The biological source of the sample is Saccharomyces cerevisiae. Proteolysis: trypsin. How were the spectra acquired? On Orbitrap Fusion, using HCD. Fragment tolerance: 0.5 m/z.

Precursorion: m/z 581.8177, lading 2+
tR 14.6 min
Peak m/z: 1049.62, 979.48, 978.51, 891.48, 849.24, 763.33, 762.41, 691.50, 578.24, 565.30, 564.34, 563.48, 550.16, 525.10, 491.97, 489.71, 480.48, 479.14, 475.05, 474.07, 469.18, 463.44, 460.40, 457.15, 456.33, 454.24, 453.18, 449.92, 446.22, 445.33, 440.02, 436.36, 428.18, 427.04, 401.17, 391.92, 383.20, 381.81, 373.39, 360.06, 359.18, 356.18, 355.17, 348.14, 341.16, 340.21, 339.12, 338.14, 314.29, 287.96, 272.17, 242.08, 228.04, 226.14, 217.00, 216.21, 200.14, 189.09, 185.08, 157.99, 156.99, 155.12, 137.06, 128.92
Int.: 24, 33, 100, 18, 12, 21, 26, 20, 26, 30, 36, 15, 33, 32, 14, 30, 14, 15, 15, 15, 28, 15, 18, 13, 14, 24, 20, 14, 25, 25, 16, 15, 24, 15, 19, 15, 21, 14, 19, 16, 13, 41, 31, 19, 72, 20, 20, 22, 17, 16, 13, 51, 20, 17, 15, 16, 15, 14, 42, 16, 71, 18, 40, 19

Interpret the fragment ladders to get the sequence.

The precursor has m/z 581.8177 and charge 2+, which gives a neutral mass of 1161.621 Da.

Series: y; read from: C-terminus; start: water plus a proton (19.018):
y 155.12: +136.10 = a gap, not read here
y 348.14: +193.02 = a gap, not read here
y 578.24: +230.10 = a gap that fits D + D, or E + T, or M + V (order open)
y 691.50: +113.26 = L/I
y 762.41: +70.91 = A
y 891.48: +129.07 = E
y 978.51: +87.03 = S
y 1049.62: +71.11 = A
Subtracting the last y ion from MH+: 113.01 = L/I

b ladder, read from the N-terminal end, beginning with a proton (1.007):
b2 185.08: +184.07 = a gap that fits A + L/I, or P + S (order open)
b3 272.17: +87.09 = S
b4 401.17: +129.00 = E

Putting the steps together: LASEAL<gap 230.10><gap 193.02><gap 136.10>. This is not a full sequence. Read L as L or I.

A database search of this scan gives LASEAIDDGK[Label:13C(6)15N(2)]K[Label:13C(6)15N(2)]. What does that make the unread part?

230.10 Da is DD, whose residues add up to 230.054.
193.02 Da is GK[Label:13C(6)15N(2)], whose residues add up to 193.131.
136.10 Da is K[Label:13C(6)15N(2)], whose residues add up to 136.109.
Peptide mass: 1161.621 Da (calculated).

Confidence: 99%
Ion assignments: 155.12 -> y1, 348.14 -> y3, 578.24 -> y5, 691.50 -> y6, 762.41 -> y7, 381.81 -> y7(2+), 891.48 -> y8, 978.51 -> y9, 489.71 -> y9(2+), 1049.62 -> y10, 525.10 -> y10(2+), 185.08 -> b2, 272.17 -> b3, 401.17 -> b4, 137.06 -> y1-H2O, 383.20 -> b4-H2O, 454.24 -> b5-H2O, 156.99 -> a2, 446.22 -> y4-NH3 or y8(2+), 979.48 -> y9 isotope